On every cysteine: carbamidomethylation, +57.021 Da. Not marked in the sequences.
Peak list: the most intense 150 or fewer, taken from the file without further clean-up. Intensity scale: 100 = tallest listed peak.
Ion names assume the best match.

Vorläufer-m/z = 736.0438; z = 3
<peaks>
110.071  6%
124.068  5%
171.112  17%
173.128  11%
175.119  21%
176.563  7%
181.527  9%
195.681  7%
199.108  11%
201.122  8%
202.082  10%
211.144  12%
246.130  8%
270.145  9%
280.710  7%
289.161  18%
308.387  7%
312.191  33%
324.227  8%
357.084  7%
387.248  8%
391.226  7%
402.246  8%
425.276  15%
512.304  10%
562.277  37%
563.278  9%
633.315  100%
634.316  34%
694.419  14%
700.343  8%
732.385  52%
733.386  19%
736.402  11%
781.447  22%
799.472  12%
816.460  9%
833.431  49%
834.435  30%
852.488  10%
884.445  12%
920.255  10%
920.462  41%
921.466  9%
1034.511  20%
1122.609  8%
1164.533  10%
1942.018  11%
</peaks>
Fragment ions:
mz,ion
175.12,y1
289.16,y2
402.25,y3
562.28,y4
633.32,y5
732.39,y6
833.43,y7
920.46,y8
1034.51,y9
199.11,b2
312.19,b3
425.28,b4
512.30,b5
694.42,b7-H2O
781.45,b8-H2O
852.49,b9-H2O
171.11,a2
173.13,internal-LS-CO
201.12,internal-LS
202.08,internal-SN
211.14,internal-PL
324.23,internal-PLL
563.28,y4 isotope
634.32,y5 isotope
733.39,y6 isotope
834.44,y7 isotope
921.47,y8 isotope
Candidate sequences:
1) TPLLSSLSATSNNSTVACINR - confident, 99%
Theoretical neutral mass: 2205.1059 Da; Share of listed intensity explained: 78%; Backbone bonds with an ion: 13 of 20; Protein match: Epidermal growth factor receptor (Egfr, Q01279); Taxon: Mus musculus; Observed mass: 2205.110 Da; Stretches of unproven order: T1-P2, S6-N12

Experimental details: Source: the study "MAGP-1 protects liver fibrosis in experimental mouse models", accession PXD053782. Taxonomy: Mus musculus. The study asks how loss of the microfibril protein MFAP-2 affects the extracellular matrix in fibrotic mouse liver. Livers from Mfap2 knockout mice and wild-type littermates, both given carbon tetrachloride (CCl4) for 8 weeks, were decellularized, and the insoluble matrisome of the scaffolds was compared by label-free proteomics. Protein cleavage by trypsin. MS2 spectra: HCD, acquired on LTQ Orbitrap Elite.